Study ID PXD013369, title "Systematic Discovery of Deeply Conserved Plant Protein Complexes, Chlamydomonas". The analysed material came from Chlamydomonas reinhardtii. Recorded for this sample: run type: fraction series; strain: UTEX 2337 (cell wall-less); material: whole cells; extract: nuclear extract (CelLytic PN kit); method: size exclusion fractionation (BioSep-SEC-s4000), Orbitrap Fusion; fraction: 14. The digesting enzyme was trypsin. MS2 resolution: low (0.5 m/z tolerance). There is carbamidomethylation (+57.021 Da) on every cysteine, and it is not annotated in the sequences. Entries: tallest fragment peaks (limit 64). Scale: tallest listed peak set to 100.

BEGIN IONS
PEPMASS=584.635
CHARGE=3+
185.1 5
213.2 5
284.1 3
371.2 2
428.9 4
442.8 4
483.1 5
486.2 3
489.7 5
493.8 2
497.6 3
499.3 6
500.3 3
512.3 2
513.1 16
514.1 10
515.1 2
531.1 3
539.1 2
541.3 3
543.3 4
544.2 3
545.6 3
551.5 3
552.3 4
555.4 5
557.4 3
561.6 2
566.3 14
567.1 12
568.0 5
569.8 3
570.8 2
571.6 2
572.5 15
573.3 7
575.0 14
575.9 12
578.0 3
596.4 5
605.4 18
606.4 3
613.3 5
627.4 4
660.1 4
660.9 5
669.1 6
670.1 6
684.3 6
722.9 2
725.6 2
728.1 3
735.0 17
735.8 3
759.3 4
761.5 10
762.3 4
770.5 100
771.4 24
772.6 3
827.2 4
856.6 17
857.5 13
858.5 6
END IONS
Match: VLAMQPDHTPYPLNR
Assignment confidence: very strong
PTMs: none
Theoretical neutral mass: 1750.8825 Da
Fragment annotation:
m/z 213.2: b2
m/z 284.1: b3
m/z 543.3: b5
m/z 605.4: y10^2
m/z 735.0: y12^2
m/z 759.3: y6
m/z 761.5: y13-H2O^2
m/z 770.5: y13^2